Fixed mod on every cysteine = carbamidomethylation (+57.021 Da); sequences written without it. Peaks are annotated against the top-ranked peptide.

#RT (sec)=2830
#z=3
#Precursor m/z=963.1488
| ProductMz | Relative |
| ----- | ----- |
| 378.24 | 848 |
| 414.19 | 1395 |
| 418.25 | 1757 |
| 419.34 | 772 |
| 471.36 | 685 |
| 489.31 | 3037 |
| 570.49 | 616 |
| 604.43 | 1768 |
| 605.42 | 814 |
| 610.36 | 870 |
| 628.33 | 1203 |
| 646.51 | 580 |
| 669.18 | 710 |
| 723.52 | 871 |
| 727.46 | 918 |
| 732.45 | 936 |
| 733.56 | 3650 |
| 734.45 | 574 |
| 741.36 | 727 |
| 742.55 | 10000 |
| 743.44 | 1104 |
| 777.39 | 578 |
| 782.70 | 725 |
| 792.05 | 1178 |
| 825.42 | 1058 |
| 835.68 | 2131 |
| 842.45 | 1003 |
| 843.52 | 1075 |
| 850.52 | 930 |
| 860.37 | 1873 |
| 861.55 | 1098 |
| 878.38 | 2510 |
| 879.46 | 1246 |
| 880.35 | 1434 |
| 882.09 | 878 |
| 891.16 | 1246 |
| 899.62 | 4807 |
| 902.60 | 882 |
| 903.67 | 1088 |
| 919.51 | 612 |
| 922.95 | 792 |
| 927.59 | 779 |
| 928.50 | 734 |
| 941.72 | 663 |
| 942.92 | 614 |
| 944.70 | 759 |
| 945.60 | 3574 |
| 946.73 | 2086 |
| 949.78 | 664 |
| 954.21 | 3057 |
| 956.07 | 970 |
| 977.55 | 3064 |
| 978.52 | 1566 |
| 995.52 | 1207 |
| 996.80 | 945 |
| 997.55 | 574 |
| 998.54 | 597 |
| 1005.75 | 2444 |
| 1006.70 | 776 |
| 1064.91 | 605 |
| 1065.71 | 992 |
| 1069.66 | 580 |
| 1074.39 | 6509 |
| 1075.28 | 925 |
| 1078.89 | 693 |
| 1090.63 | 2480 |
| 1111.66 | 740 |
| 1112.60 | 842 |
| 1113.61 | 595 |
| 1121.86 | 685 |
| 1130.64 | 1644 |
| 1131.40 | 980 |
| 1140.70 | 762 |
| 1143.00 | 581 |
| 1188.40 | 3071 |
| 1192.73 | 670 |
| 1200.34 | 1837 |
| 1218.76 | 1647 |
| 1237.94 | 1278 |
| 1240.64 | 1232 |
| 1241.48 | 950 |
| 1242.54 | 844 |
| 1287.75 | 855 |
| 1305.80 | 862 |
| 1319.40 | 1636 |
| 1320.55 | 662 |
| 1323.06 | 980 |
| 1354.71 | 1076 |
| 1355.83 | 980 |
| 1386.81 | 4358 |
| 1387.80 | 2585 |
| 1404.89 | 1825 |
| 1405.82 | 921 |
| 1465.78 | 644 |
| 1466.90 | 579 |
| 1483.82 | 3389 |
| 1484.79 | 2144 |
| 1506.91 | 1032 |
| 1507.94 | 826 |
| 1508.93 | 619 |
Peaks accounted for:
b3+	414.19
y5-H2O+	471.36
y5+	489.31
y6+	604.43
y6+ M+1	605.42
b5-H2O+	610.36
b5+	628.33
y14-H2O++	733.56
b6+	741.36
y14++	742.55
y15++	792.05
y16++	835.68
b15++	843.52
a7+	850.52
b7+	878.38
b7+ M+1	879.46
y17++	899.62
y18++	956.07
b8+	977.55
b8+ M+1	978.52
y19-H2O++	996.80
y19++	1005.75
y20++	1074.39
b9+	1090.63
y21-H2O++	1121.86
y21++	1130.64
y22++	1188.40
b21++	1200.34
b10+	1218.76
y23++	1237.94
b11-H2O+	1287.75
b11+	1305.80
y24++	1319.40
b24++	1323.06
y13+ or b12-H2O+	1386.81
b12+	1404.89
b12+ M+1	1405.82
y14-H2O+	1465.78
y14-H2O+ M+1	1466.90
y14+	1483.82
y14+ M+1	1484.79
Match: SYYVDIHVIQSVPPSNVNRDDTGSPK (99%)
Calculated monoisotopic mass: 2886.4148 Da; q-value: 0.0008; Source protein: CRISPR-associated protein CasC (L860_05625, A0A9X5LUL6); Protein positions: 3-28; Neutral mass: 2886.425 Da; Termini: one end was not made by the enzyme; Residues whose order the peaks leave open: S1-Y2, P13-S15, N16-D20, T22-S24, P25-K26

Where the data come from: Source organism: Cutibacterium granulosum DSM 20700. Proteolysis: trypsin. Instrument and fragmentation method: Orbitrap Fusion Lumos, CID. Low-resolution MS/MS; allow 0.5 m/z on fragment masses.